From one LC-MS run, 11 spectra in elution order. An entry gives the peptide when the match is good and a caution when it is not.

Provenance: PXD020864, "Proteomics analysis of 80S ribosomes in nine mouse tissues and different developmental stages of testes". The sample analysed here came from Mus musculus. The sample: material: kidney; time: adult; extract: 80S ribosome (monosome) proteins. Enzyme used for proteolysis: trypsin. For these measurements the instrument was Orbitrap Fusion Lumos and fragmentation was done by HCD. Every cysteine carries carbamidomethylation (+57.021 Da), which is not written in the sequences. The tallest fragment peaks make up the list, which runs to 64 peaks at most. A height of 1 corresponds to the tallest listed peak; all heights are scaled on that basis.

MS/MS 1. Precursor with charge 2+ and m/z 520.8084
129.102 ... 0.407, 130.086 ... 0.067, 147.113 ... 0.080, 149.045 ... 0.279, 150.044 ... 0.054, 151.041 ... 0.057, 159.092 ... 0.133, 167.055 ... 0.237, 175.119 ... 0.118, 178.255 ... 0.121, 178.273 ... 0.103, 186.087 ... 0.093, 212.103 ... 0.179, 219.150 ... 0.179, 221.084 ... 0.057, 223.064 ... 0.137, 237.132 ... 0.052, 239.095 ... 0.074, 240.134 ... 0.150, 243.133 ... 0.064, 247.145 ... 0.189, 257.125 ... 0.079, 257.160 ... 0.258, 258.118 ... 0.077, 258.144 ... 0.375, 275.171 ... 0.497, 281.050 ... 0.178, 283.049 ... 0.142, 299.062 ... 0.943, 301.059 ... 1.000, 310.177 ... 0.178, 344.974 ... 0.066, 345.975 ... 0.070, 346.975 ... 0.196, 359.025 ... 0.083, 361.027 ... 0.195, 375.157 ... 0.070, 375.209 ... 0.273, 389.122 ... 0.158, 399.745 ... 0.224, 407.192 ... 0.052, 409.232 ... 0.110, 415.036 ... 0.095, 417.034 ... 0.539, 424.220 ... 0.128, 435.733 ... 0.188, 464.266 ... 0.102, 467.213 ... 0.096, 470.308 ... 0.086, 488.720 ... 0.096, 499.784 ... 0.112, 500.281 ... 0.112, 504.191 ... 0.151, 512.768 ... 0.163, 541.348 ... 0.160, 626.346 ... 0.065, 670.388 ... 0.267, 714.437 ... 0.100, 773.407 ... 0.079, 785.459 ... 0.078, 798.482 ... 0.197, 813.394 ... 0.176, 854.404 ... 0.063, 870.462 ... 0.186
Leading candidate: LEKEAVVPR
Probability correct: 90%
Annotated peaks: 175.119: y1 | 243.133: b2 | 399.745: y7²⁺ | 464.266: y8²⁺ | 470.308: y4 | 541.348: y5 | 798.482: y7

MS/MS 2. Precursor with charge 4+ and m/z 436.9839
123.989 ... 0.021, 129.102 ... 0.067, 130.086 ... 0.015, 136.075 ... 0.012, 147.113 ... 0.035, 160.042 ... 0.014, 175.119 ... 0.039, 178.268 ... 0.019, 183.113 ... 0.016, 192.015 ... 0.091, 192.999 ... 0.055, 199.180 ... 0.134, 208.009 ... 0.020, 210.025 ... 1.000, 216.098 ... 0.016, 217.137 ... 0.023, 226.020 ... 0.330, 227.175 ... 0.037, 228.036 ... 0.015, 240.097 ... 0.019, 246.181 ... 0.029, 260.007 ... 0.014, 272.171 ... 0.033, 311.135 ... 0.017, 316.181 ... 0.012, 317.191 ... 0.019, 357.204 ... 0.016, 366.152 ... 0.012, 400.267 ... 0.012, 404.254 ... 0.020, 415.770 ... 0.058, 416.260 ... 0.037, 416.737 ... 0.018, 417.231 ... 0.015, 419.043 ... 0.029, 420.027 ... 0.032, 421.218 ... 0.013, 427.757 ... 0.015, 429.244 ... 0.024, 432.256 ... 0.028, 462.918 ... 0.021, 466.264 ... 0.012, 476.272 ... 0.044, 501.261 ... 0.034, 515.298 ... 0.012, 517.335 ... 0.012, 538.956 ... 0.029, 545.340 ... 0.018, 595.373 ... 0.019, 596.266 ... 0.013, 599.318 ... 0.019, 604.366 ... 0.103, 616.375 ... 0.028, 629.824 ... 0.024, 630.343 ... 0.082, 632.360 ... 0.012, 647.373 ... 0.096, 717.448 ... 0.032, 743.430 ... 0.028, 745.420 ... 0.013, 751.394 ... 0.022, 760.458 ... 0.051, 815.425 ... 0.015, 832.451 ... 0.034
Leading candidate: SQDKLNQVSNNIKEK
Probability correct: 90%
Annotated peaks: 129.102: y1-H2O | 130.086: y1-NH3 | 147.113: y1 | 216.098: b2 | 404.254: y3 | 466.264: y8²⁺ | 517.335: y4 | 745.420: y6 | 815.425: y7-NH3 | 832.451: y7

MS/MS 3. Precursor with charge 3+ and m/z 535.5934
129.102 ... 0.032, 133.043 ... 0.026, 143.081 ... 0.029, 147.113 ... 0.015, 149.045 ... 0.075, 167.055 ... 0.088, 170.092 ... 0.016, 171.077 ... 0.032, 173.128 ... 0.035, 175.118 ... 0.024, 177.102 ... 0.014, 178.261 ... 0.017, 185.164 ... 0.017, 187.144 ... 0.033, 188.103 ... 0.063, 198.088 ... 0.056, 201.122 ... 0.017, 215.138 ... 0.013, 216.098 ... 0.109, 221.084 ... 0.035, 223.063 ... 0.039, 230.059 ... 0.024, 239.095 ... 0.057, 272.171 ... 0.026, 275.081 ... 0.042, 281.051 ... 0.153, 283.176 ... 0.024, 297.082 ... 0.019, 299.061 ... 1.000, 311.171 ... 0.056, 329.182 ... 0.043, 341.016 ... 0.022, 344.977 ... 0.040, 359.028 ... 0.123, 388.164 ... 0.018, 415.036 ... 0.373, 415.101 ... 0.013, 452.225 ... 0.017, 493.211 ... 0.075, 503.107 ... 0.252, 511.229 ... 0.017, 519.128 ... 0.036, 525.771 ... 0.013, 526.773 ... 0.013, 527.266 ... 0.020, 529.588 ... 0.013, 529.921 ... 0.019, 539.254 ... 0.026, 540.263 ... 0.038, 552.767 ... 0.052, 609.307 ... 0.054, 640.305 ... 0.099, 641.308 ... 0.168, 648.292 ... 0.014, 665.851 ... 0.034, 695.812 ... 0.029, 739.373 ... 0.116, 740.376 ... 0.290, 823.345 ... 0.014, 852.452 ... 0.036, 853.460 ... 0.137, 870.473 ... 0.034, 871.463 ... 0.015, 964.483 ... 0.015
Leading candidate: CNLLAEKQHGFCK
Probability correct: 90%
Annotated peaks: 129.102: y1-H2O | 133.043: a1 | 147.113: y1 | 275.081: b2 | 388.164: b3 | 511.229: y4 | 529.588: precursor-H2O³⁺ | 529.921: precursor-NH3³⁺ | 552.767: y9²⁺ | 609.307: y10²⁺ | 641.308: b11-NH3²⁺ | 648.292: y5 | 665.851: y11²⁺
Further peaks fit a co-eluting peptide: NTIVTSYNR [z=2] - 175.118: y1 | 216.098: b2 | 329.182: b3 | 452.225: y3 | 539.254: y4 | 640.305: y5 | 739.373: y6 | 852.452: y7

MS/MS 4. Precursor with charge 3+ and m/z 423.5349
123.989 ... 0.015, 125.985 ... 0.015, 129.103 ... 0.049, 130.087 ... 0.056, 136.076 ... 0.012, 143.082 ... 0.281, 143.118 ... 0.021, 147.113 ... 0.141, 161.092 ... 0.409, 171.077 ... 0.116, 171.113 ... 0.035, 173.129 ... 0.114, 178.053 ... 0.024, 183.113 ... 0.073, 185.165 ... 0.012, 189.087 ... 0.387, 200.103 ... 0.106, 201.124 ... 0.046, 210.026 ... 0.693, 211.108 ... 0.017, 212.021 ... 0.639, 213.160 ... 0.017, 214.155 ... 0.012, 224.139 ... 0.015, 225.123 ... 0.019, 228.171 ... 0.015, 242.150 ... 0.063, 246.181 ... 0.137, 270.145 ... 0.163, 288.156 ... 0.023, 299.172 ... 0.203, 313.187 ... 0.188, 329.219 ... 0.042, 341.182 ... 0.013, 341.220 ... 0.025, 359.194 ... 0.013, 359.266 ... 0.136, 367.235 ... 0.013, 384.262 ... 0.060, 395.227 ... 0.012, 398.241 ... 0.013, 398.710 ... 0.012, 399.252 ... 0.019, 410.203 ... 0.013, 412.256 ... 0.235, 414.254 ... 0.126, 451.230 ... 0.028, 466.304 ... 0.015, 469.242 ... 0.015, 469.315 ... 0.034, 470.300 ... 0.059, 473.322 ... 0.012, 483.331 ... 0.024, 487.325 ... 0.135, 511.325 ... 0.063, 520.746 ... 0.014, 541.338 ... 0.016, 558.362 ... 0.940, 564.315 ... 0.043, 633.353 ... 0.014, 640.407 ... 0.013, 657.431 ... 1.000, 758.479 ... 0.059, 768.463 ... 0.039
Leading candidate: EVDEYCKIGR
Probability correct: 90%
Annotated peaks: 136.076: imm. Y | 201.124: a2 | 211.108: b2-H2O | 398.710: y6²⁺ | 473.322: y4 | 520.746: y8²⁺ | 633.353: y5
Further peaks fit a co-eluting peptide: STVAQLVK [z=2] - 147.113: y1 | 189.087: b2 | 246.181: y2 | 288.156: b3 | 359.194: b4 | 359.266: y3 | 487.325: y4 | 558.362: y5 | 657.431: y6 | 758.479: y7

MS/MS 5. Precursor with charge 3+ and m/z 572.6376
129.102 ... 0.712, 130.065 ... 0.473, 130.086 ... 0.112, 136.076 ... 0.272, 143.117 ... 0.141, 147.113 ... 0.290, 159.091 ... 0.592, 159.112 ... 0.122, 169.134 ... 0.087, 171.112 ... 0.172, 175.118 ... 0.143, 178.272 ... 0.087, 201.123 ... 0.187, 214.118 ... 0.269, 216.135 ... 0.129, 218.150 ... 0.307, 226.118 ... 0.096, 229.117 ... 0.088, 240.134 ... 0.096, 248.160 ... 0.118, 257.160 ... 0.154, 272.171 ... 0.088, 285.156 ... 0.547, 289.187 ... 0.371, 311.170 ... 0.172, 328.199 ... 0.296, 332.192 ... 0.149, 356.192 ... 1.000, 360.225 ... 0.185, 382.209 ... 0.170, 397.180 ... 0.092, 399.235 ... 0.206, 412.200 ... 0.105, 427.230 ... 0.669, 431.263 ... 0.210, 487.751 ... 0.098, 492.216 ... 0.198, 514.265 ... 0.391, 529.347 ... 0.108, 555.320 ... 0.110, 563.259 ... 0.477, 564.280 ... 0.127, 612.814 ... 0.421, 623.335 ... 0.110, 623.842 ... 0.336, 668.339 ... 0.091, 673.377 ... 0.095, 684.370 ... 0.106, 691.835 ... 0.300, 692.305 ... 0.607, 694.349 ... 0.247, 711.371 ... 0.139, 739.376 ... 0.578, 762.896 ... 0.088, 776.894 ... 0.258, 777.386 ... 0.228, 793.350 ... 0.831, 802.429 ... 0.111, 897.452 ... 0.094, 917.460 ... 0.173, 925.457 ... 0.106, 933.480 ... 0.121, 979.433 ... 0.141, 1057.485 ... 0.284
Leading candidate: LSKYPSENLHDAITK
Probability correct: 90%
Annotated peaks: 129.102: y1-H2O | 130.086: y1-NH3 | 136.076: imm. Y | 147.113: y1 | 201.123: b2 | 248.160: y2 | 399.235: y7²⁺ | 564.280: y10²⁺ | 612.814: y11²⁺ | 684.370: y6 | 694.349: y12²⁺ | 776.894: b14-NH3²⁺
Further peaks fit a co-eluting peptide: GNDKVPGAWTEACGQK [z=3] - 332.192: y3 | 514.265: b5 | 563.259: y5 | 668.339: b7 | 692.305: y6 | 739.376: b8 | 793.350: y7 | 925.457: b9 | 979.433: y8

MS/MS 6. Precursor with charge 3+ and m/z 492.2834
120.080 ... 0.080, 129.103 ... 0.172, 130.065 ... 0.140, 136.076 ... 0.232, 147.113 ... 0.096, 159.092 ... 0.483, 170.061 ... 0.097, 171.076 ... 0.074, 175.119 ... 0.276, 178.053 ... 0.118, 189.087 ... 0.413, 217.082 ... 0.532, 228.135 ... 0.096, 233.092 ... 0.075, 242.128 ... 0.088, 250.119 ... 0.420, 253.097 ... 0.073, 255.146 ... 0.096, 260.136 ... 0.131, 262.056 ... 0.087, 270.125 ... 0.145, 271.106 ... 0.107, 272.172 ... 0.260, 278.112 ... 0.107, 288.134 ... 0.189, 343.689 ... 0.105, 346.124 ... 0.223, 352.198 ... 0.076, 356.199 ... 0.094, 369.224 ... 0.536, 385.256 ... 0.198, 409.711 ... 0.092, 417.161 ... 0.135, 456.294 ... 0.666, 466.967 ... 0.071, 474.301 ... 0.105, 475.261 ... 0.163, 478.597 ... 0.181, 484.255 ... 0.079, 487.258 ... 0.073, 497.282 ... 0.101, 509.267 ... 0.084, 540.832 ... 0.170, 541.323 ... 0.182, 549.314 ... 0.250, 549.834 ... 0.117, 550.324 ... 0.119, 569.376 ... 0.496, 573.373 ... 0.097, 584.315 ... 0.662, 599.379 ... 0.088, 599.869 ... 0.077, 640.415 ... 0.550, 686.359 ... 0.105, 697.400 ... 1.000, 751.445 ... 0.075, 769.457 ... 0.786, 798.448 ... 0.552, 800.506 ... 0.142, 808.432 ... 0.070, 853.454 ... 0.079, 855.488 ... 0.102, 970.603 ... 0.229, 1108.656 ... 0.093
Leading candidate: NYVQGINLVQAKK
Probability correct: 90%
Annotated peaks: 129.103: y1-H2O | 136.076: imm. Y | 147.113: y1 | 250.119: a2 | 278.112: b2 | 474.301: y4 | 541.323: y10-NH3²⁺ | 549.834: y10²⁺ | 573.373: y5 | 599.379: y11²⁺ | 800.506: y7 | 970.603: y9
Further peaks fit a co-eluting peptide: SEEALALPR [z=2] - 175.119: y1 | 217.082: b2 | 272.172: y2 | 346.124: b3 | 385.256: y3 | 417.161: b4 | 456.294: y4 | 569.376: y5 | 640.415: y6 | 769.457: y7

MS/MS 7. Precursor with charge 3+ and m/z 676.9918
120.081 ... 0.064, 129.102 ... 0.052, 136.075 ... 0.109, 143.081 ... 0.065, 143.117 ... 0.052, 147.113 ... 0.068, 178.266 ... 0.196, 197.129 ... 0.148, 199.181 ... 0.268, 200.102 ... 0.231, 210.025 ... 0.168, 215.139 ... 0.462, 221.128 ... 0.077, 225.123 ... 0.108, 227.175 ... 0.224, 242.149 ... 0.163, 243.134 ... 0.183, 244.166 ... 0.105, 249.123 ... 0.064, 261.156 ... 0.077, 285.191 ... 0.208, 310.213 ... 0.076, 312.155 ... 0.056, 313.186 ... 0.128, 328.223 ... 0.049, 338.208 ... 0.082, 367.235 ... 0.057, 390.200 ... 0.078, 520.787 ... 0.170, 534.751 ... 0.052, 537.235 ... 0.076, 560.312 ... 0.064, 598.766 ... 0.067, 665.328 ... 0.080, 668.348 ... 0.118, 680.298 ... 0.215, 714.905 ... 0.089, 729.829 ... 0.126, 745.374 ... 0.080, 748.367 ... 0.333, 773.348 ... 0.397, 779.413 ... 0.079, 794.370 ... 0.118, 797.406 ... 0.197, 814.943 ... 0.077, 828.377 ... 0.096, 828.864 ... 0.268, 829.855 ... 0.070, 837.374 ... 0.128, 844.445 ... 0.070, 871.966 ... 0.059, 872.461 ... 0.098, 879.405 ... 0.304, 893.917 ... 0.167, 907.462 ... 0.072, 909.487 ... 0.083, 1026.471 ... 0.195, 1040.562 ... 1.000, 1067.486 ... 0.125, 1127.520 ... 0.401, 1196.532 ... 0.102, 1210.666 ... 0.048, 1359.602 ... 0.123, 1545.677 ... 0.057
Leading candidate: EILQSVYECIEKTCEK
Probability correct: 99%
Annotated peaks: 129.102: y1-H2O | 136.075: imm. Y | 147.113: y1 | 215.139: a2 | 225.123: b2-H2O | 243.134: b2 | 328.223: a3 | 338.208: b3-H2O | 537.235: y4 | 598.766: y9²⁺ | 665.328: y5 | 680.298: y10²⁺ | 729.829: y11²⁺ | 773.348: y12²⁺ | 794.370: y6 | 797.406: b13²⁺ | 828.377: y13-H2O²⁺ | 828.864: y13-NH3²⁺ | 837.374: y13²⁺ | 893.917: y14²⁺ | 907.462: y7 | 1067.486: y8 | 1196.532: y9 | 1359.602: y10 | 1545.677: y12
Further peaks fit a co-eluting peptide: LLTFMGMAVENK [z=2] - 227.175: b2 | 261.156: y2 | 390.200: y3 | 748.367: y7 | 879.405: y8 | 1026.471: y9 | 1127.520: y10

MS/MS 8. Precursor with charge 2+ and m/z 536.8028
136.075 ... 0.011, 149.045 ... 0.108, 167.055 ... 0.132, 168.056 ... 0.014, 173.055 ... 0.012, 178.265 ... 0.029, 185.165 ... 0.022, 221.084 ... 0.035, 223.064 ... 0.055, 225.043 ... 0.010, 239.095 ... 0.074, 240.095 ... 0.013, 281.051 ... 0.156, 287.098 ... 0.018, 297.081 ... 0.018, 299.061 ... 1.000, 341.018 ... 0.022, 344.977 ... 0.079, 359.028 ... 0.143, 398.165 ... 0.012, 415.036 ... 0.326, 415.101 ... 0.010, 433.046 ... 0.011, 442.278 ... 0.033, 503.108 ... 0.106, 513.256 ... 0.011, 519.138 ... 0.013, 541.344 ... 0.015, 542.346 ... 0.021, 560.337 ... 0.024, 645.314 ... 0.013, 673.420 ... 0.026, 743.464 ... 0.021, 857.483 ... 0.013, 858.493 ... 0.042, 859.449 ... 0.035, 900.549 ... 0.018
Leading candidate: DGLPQKSTVK
Probability correct: 60%
Lower-ranked matches: something else (40%)
Annotated peaks: 173.055: b2 | 900.549: y8

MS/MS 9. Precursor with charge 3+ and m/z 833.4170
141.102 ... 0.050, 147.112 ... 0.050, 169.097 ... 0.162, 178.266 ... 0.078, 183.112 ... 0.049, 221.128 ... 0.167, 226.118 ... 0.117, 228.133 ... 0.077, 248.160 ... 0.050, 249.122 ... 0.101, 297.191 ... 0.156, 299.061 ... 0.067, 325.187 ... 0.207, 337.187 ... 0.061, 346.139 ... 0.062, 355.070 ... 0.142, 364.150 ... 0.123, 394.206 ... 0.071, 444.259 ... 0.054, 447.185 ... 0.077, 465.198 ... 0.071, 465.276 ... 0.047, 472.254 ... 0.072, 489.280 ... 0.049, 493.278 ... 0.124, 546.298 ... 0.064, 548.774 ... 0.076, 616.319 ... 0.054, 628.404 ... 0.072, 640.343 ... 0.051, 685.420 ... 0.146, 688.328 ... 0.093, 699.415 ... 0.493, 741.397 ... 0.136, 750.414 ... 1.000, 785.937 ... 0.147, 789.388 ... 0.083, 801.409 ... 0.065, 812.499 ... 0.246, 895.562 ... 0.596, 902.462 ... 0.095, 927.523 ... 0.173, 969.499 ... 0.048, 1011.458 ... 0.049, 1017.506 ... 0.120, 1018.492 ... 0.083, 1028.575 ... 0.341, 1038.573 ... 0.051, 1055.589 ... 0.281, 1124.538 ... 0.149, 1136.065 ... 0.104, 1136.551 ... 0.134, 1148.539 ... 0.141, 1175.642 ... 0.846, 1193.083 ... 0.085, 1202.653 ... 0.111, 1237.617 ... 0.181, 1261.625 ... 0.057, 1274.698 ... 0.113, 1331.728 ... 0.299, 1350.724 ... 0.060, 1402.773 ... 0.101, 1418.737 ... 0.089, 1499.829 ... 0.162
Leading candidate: LNSDFDRYLLLMDLQDRNEK
Probability correct: 90%
Annotated peaks: 147.112: y1 | 228.133: b2 | 546.298: y4 | 789.388: y6 | 902.462: y7 | 1011.458: b8 | 1017.506: y8 | 1124.538: b9 | 1136.065: y18²⁺ | 1148.539: y9 | 1193.083: y19²⁺ | 1237.617: b10 | 1261.625: y10 | 1350.724: b11
Further peaks fit a co-eluting peptide: TFDTFCPLGPALVTK [z=2] - 248.160: y2 | 249.122: b2 | 364.150: b3 | 465.198: b4 | 628.404: y6 | 895.562: y9 | 1055.589: y10 | 1418.737: y13

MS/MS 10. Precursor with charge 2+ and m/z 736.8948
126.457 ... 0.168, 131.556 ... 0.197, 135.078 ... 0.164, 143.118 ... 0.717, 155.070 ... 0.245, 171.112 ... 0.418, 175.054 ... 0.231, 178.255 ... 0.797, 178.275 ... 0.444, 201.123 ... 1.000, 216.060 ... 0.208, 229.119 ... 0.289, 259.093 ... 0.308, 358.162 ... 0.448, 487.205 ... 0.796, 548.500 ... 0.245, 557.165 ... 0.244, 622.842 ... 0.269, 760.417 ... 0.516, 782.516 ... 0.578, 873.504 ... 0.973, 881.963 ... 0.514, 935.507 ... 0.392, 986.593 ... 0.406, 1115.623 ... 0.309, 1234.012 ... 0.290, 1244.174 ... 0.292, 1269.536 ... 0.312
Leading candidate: DIEEIIDELKAGK
Probability correct: 90%
Annotated peaks: 201.123: a2 | 229.119: b2 | 259.093: internal-EE | 358.162: b3 | 487.205: b4 | 622.842: y11²⁺ | 760.417: y7 | 873.504: y8 | 986.593: y9 | 1115.623: y10

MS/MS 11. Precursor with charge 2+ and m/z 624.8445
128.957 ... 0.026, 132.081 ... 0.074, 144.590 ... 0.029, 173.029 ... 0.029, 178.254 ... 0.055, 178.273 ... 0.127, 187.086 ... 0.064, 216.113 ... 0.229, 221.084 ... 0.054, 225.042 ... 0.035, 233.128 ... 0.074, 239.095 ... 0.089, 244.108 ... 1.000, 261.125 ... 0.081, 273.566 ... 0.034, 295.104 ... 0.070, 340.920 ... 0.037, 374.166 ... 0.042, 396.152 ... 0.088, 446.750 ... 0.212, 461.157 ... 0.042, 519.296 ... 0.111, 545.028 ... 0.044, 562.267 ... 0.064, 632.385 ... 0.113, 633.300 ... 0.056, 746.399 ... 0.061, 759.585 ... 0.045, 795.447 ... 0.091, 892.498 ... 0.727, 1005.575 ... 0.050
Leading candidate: GWLPYLGMALK
Probability correct: 99%
Annotated peaks: 216.113: a2 | 233.128: internal-PY-CO | 244.108: b2 | 261.125: internal-PY | 446.750: y8²⁺ | 519.296: y5 | 562.267: internal-PYLGM | 632.385: y6 | 795.447: y7 | 892.498: y8 | 1005.575: y9